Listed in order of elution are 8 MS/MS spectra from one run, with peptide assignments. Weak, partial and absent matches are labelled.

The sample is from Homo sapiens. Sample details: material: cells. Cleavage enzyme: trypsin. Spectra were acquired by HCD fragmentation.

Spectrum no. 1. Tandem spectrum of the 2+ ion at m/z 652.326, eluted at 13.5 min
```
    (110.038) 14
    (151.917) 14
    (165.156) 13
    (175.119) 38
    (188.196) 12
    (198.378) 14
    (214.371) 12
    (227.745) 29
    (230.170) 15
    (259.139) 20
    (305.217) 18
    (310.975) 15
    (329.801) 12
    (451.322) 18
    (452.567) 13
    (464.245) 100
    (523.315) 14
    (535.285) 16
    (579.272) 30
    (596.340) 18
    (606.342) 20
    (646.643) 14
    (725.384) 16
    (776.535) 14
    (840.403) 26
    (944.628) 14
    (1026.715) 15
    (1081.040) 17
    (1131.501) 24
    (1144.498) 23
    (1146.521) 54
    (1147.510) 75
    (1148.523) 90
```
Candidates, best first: {"(tmtpro)-GSFEDSTTR": "leaning"}
Neutral mass: 1302.637 Da
Labelled peaks:
```
    (110.038) 14 (n/a)
    (151.917) 14 (n/a)
    (165.156) 13 (n/a)
    (175.119) 38 (y1)
    (188.196) 12 (n/a)
    (198.378) 14 (n/a)
    (214.371) 12 (n/a)
    (227.745) 29 (n/a)
    (230.170) 15 (n/a)
    (259.139) 20 (y2-NH3)
    (305.217) 18 (n/a)
    (310.975) 15 (n/a)
    (329.801) 12 (n/a)
    (451.322) 18 (n/a)
    (452.567) 13 (n/a)
    (464.245) 100 (y4)
    (523.315) 14 (n/a)
    (535.285) 16 (n/a)
    (579.272) 30 (y5)
    (596.340) 18 (b3)
    (606.342) 20 (n/a)
    (646.643) 14 (n/a)
    (725.384) 16 (b4)
    (776.535) 14 (n/a)
    (840.403) 26 (b5)
    (944.628) 14 (n/a)
    (1026.715) 15 (n/a)
    (1081.040) 17 (n/a)
    (1131.501) 24 (n/a)
    (1144.498) 23 (n/a)
    (1146.521) 54 (n/a)
    (1147.510) 75 (n/a)
    (1148.523) 90 (n/a)
```

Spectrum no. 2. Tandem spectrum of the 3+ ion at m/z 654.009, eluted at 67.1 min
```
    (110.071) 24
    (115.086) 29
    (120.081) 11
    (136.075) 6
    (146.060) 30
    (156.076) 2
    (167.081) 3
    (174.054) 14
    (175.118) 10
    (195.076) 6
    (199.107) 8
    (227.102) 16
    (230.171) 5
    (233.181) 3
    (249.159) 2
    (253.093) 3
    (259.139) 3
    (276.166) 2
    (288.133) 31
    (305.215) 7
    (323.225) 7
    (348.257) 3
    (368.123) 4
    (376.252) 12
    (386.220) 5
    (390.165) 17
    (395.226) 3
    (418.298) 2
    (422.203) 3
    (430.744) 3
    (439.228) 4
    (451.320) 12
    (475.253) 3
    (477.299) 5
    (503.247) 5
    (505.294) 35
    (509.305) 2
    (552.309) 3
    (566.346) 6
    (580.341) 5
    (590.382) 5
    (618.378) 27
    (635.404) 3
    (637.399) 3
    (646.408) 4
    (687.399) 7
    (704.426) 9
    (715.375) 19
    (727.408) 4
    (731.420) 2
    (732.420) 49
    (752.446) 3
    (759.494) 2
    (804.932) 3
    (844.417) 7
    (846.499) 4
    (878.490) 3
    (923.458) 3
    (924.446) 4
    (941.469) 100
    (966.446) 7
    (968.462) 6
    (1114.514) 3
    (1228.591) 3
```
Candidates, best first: no reliable match
Neutral mass: 1959.005 Da

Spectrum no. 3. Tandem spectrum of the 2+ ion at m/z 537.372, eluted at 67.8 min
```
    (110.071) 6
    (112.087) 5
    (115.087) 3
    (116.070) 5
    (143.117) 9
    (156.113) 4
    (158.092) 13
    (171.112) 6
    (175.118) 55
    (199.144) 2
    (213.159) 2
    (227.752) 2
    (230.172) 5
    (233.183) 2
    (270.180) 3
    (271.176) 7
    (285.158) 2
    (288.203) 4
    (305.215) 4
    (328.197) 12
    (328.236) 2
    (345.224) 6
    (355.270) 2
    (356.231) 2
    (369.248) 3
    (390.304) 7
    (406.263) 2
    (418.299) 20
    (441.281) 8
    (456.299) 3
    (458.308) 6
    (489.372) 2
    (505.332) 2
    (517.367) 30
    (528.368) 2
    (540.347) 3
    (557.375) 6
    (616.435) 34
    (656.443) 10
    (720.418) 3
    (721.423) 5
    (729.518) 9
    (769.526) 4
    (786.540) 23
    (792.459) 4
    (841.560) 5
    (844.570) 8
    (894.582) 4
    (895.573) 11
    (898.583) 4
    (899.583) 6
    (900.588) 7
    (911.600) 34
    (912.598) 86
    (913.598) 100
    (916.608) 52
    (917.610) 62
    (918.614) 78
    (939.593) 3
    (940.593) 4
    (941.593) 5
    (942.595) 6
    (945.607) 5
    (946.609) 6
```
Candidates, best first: {"(tmtpro)-LVVLGIR": "fairly confident"}
Mods: a TMTpro tag on the N-terminus | Neutral mass: 1072.729 Da | Residues whose order the peaks leave open: none
Labelled peaks:
```
    (110.071) 6 (n/a)
    (112.087) 5 (R-NH3 immonium)
    (115.087) 3 (n/a)
    (116.070) 5 (n/a)
    (143.117) 9 (n/a)
    (156.113) 4 (n/a)
    (158.092) 13 (y1-NH3)
    (171.112) 6 (n/a)
    (175.118) 55 (y1)
    (199.144) 2 (n/a)
    (213.159) 2 (n/a)
    (227.752) 2 (n/a)
    (230.172) 5 (n/a)
    (233.183) 2 (n/a)
    (270.180) 3 (int. VLG)
    (271.176) 7 (y2-NH3)
    (285.158) 2 (n/a)
    (288.203) 4 (y2)
    (305.215) 4 (tag ion)
    (328.197) 12 (y3-NH3)
    (328.236) 2 (n/a)
    (345.224) 6 (y3)
    (355.270) 2 (n/a)
    (356.231) 2 (n/a)
    (369.248) 3 (int. VVLG)
    (390.304) 7 (a1)
    (406.263) 2 (n/a)
    (418.299) 20 (b1)
    (441.281) 8 (y4-NH3)
    (456.299) 3 (n/a)
    (458.308) 6 (y4)
    (489.372) 2 (a2)
    (505.332) 2 (n/a)
    (517.367) 30 (b2)
    (528.368) 2 (prec-H2O++)
    (540.347) 3 (y5-NH3)
    (557.375) 6 (y5)
    (616.435) 34 (b3)
    (656.443) 10 (y6)
    (720.418) 3 (n/a)
    (721.423) 5 (n/a)
    (729.518) 9 (b4)
    (769.526) 4 (n/a)
    (786.540) 23 (b5)
    (792.459) 4 (n/a)
    (841.560) 5 (n/a)
    (844.570) 8 (n/a)
    (894.582) 4 (n/a)
    (895.573) 11 (n/a)
    (898.583) 4 (n/a)
    (899.583) 6 (n/a)
    (900.588) 7 (n/a)
    (911.600) 34 (n/a)
    (912.598) 86 (n/a)
    (913.598) 100 (n/a)
    (916.608) 52 (n/a)
    (917.610) 62 (n/a)
    (918.614) 78 (n/a)
    (939.593) 3 (n/a)
    (940.593) 4 (n/a)
    (941.593) 5 (n/a)
    (942.595) 6 (n/a)
    (945.607) 5 (n/a)
    (946.609) 6 (n/a)
```

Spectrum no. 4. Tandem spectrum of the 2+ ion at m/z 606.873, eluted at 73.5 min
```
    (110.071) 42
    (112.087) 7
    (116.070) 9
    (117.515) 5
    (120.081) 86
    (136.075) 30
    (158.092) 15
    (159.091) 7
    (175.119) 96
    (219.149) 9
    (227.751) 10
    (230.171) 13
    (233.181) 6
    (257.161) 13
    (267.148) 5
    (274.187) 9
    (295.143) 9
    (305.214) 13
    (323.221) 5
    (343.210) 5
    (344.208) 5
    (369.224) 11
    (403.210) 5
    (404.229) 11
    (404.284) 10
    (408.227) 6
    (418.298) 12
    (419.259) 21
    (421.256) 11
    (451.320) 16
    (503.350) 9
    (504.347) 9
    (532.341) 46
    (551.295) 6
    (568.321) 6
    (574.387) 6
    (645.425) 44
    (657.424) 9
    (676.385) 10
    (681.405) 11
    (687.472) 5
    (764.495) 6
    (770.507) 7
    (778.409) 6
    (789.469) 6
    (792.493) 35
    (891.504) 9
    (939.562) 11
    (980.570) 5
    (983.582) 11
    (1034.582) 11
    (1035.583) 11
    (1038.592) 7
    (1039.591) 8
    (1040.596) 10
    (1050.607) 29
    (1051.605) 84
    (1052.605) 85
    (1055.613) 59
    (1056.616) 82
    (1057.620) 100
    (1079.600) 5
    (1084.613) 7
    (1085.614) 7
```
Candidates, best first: no confident match
Neutral mass: 1211.731 Da

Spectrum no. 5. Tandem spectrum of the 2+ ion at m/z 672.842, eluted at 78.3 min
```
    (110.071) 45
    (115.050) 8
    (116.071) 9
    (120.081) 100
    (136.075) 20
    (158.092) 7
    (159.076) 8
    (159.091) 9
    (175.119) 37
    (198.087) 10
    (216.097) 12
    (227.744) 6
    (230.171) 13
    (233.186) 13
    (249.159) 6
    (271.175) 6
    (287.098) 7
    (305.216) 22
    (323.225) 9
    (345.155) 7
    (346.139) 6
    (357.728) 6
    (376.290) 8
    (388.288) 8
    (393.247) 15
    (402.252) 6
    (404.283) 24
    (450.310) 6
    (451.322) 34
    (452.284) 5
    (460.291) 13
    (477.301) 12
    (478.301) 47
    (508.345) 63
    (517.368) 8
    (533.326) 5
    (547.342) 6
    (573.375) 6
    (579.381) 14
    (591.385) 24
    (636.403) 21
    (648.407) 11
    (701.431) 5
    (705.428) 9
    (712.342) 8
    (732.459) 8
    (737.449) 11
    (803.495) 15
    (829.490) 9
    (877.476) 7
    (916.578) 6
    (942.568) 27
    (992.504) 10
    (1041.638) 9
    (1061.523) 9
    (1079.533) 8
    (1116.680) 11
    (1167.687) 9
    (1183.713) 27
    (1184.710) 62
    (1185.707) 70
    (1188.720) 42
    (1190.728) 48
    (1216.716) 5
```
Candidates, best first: no confident match
Neutral mass: 1343.669 Da
Seems to contain ions of: (tmtpro)-VLQSALAAIR/2 at m/z 673.43, with 175.119 -> y1, 517.368 -> b2, 701.431 -> y7, 732.459 -> b4, 803.495 -> b5, 829.490 -> y8, 916.578 -> b6, 942.568 -> y9

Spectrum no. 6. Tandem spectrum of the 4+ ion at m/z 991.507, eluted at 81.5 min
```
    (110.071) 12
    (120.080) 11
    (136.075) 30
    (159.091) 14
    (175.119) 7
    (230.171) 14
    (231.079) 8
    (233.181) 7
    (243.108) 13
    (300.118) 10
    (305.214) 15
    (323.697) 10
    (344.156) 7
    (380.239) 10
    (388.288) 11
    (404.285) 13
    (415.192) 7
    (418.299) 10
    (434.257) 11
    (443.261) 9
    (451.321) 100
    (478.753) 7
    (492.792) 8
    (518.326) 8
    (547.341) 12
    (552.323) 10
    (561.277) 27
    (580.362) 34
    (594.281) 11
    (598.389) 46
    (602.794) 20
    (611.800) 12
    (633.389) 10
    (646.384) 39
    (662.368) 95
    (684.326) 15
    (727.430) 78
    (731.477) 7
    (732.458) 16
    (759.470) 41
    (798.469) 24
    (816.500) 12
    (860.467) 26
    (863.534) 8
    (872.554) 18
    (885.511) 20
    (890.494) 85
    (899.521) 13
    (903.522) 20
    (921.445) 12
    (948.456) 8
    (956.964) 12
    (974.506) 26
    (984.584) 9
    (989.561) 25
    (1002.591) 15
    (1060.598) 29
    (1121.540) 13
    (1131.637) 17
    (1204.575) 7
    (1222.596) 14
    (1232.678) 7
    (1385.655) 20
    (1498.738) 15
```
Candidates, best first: no reliable match
Neutral mass: 3961.999 Da
Seems to contain ions of: (tmtpro)-ELDPTNM(ox)TYITNQAAVYFEK(tmtpro)/3 at m/z 991.51, with 451.321 -> y1, 547.341 -> b2, 580.362 -> y2, 662.368 -> b3, 727.430 -> y3, 860.467 -> b5, 890.494 -> y4, 974.506 -> b6, 989.561 -> y5, 1060.598 -> y6, 1121.540 -> b7, 1131.637 -> y7, 1222.596 -> b8, 1385.655 -> b9, 1498.738 -> b10

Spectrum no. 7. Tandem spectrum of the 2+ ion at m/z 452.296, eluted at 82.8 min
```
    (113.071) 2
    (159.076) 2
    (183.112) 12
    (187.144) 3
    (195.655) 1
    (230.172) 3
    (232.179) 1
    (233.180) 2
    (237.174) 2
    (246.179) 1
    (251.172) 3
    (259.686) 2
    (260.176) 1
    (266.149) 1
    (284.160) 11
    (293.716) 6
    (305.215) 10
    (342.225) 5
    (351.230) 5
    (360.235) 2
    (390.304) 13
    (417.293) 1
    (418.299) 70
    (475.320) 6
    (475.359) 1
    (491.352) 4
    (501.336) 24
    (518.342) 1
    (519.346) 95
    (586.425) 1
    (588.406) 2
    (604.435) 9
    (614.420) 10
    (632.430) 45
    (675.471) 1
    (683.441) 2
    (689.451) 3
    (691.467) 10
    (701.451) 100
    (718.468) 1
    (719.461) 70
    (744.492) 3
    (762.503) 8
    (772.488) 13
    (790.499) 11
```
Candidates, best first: no reliable match
Neutral mass: 902.577 Da

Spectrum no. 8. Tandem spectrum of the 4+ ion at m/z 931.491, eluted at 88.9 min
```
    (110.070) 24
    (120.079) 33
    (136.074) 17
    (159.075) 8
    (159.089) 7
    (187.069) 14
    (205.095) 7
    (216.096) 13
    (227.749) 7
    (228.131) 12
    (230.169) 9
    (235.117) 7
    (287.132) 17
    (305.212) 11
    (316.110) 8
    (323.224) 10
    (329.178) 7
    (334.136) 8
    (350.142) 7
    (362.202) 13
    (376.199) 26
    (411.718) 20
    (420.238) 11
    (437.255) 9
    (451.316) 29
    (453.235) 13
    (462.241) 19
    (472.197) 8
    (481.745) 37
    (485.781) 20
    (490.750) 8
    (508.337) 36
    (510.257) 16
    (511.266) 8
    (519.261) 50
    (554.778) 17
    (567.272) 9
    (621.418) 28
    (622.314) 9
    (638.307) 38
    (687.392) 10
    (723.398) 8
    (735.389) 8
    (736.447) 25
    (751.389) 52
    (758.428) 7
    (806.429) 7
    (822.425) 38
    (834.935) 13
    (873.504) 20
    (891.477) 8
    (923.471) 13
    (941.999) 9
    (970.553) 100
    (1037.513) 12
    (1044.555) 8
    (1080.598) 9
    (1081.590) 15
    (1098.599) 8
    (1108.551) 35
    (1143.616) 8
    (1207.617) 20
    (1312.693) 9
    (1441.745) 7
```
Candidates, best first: no peptide assigned
Neutral mass: 3721.935 Da